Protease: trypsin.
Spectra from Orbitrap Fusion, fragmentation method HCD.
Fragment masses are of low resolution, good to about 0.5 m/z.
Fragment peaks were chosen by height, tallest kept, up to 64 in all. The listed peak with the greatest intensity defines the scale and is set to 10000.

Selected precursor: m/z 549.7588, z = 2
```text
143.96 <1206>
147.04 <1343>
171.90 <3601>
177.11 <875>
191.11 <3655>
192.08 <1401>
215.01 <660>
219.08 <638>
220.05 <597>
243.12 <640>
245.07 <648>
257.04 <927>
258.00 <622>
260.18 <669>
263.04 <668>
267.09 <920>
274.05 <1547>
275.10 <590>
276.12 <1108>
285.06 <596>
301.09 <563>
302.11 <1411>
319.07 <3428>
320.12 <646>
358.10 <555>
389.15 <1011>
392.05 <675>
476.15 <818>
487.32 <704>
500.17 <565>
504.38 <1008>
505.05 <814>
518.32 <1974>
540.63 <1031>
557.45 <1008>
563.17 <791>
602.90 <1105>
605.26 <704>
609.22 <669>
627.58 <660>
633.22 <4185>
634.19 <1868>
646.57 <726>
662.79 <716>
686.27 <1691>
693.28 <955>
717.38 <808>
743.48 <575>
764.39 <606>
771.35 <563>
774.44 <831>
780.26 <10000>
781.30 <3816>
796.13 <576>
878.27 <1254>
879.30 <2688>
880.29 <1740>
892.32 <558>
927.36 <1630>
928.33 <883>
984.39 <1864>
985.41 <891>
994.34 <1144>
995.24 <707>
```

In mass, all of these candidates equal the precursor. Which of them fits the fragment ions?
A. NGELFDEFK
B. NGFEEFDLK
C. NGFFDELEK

(C)
A count of matched b and y ions gives 5 for A, 7 for B and 10 for C.

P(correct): 0.99
Fragment matches: 780.26: y_6; 633.22: y_5; 781.30: y_6 13C; 171.90: b_2; 319.07: b_3; 518.32: y_4; 634.19: y_5 13C; 984.39: y_8; 927.36: y_7; 302.11: b_3-NH3; 147.04: y_1; 143.96: a_2; 276.12: y_2; 540.63: p-H2O^2; 389.15: y_3; 985.41: y_8 13C; 928.33: y_7 13C; 563.17: b_5-H2O; 500.17: y_4-H2O; 301.09: b_3-H2O